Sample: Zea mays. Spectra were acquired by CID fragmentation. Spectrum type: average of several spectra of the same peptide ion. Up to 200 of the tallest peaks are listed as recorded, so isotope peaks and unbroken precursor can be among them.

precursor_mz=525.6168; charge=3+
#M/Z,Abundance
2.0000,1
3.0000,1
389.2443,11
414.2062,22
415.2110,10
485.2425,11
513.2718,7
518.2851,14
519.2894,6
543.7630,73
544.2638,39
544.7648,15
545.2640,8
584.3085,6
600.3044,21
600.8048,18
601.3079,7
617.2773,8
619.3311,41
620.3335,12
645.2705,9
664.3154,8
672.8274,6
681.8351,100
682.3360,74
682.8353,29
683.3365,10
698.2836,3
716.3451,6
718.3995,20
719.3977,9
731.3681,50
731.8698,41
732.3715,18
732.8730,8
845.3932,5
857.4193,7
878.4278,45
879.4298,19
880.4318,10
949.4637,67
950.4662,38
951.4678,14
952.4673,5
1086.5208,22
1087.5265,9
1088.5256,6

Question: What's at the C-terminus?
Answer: The residue is arginine (R).

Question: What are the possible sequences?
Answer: LVYLHAC[Carbamidomethyl]VTETLR
Confidence: high

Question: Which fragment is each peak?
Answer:
681.8351 y11^2
682.3360 y11^2 isotope
543.7630 y9^2
949.4637 y8
731.3681 y12^2
878.4278 y7
731.8698 y12^2 isotope
619.3311 y5
544.2638 y9^2 isotope
950.4662 y8 isotope
682.8353 y11^2 2nd isotope
414.2062 int YLH
1086.5208 y9
600.3044 y10^2
718.3995 y6
879.4298 y7 isotope
600.8048 y10^2 isotope
732.3715 y12^2 2nd isotope
544.7648 y9^2 2nd isotope
951.4678 y8 2nd isotope
518.2851 y4
620.3335 y5 isotope
485.2425 int YLHA
389.2443 y3
683.3365 y11^2 3rd isotope
415.2110 int YLH isotope
880.4318 y7 2nd isotope
1087.5265 y9 isotope
719.3977 y6 isotope
732.8730 y12^2 3rd isotope
545.2640 y9^2 3rd isotope
513.2718 int VYLH
601.3079 y10^2 2nd isotope
857.4193 b7
1088.5256 y9 2nd isotope
672.8274 y11-18^2
519.2894 y4 isotope
952.4673 y8 3rd isotope

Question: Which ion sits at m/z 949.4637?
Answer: The identity of the m/z 949.4637 peak is y8: the last 8 residues (ACVTETLR), charge 1+.

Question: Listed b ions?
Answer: b7.